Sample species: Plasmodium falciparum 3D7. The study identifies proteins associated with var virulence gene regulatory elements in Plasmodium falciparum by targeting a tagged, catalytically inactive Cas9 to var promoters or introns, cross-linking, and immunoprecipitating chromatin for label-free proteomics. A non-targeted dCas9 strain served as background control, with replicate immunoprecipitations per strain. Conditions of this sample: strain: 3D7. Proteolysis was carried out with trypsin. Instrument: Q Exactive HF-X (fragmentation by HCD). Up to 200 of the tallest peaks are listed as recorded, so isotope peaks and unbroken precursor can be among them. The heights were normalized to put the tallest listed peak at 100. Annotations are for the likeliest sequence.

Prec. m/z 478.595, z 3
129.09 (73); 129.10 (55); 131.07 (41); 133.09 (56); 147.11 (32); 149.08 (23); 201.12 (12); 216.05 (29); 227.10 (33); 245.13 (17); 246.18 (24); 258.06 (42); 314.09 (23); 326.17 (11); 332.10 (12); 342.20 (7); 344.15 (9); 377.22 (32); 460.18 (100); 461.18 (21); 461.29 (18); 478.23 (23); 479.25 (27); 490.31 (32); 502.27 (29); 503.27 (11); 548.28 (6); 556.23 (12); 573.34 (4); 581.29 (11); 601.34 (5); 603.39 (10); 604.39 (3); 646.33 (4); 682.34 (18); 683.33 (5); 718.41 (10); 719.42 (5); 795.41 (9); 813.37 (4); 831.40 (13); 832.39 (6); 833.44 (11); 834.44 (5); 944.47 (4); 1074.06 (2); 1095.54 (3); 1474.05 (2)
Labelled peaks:
m/z 129.10: y(1)-H2O
m/z 147.11: y(1)
m/z 246.18: y(2)
m/z 326.17: internal PEV
m/z 342.20: internal DLI
m/z 344.15: internal EVD
m/z 377.22: y(3)
m/z 490.31: y(4)
m/z 502.27: b(4)
m/z 503.27: b(4) iso1
m/z 556.23: internal PEVDD
m/z 573.34: a(5)
m/z 601.34: b(5)
m/z 603.39: y(5)
m/z 604.39: y(5) iso1
m/z 718.41: y(6)
m/z 719.42: y(6) iso1
m/z 813.37: b(7)-H2O
m/z 944.47: b(8)
Peptide: KFPEVDDLIMVK (99%)
PTMs: none
Formula: C66H108N14O19S
Calculated mass: 1432.7636 Da
Intensity explained: 32%
Bond coverage: 8 of 11
From protein: Eukaryotic translation initiation factor 2 subunit 1 (eIF2alpha, Q8IBH7)
Position in protein: 19-30
Species: Plasmodium falciparum
Order taken from the database: K1-E4